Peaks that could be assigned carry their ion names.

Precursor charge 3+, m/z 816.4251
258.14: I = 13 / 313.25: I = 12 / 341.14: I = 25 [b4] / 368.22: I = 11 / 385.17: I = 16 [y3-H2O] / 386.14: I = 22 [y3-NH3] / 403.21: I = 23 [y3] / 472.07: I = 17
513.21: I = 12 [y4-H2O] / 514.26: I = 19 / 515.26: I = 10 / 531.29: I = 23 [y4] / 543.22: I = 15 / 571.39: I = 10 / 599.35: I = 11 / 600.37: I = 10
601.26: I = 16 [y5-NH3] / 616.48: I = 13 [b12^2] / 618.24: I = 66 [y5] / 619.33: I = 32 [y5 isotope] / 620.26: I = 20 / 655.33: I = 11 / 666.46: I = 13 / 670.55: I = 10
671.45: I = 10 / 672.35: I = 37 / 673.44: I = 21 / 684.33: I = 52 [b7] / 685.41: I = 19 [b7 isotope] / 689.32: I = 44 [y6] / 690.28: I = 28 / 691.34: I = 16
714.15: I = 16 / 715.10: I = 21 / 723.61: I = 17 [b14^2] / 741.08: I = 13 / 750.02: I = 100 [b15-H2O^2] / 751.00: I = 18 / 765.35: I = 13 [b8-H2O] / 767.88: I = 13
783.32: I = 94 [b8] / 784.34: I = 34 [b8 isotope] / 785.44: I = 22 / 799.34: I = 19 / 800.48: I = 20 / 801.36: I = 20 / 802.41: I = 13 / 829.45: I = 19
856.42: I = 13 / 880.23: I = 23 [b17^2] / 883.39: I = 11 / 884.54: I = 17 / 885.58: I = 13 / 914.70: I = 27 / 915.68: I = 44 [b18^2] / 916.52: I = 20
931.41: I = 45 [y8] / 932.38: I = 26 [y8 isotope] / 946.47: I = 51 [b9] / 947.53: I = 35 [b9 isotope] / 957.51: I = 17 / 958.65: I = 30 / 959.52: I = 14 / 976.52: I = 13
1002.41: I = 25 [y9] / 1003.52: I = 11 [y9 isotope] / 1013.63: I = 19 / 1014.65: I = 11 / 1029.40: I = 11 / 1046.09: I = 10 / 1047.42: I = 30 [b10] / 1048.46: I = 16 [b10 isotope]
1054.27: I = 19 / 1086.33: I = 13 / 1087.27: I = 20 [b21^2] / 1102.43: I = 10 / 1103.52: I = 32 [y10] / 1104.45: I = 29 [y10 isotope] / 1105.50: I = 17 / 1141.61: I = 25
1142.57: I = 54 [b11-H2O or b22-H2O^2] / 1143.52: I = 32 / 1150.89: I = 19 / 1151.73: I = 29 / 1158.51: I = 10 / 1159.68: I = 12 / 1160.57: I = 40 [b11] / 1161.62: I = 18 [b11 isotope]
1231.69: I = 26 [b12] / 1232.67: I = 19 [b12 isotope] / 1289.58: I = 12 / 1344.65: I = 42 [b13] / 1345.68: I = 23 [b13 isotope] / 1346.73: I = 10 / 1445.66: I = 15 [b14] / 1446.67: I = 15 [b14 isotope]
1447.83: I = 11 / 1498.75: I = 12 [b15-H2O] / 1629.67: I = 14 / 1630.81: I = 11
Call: GALVDDIVYTIALTAIQ[+0.9840]ASQQQQ 90%
Molecular formula: C107H175N27O38
Calculated monoisotopic mass: 2446.2591 Da
Precursor mass error: -2.3 ppm
Explained intensity: 57%
Bonds covered: 15 of 22
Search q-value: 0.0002
Residues whose order the peaks leave open: G1-V4, D5-I7, I16-Q17

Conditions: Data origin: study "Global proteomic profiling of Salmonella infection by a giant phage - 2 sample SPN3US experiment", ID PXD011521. Protease for the digest: trypsin. Instrument of acquisition: LTQ Orbitrap Velos. Low-resolution MS/MS; allow 0.5 m/z on fragment masses.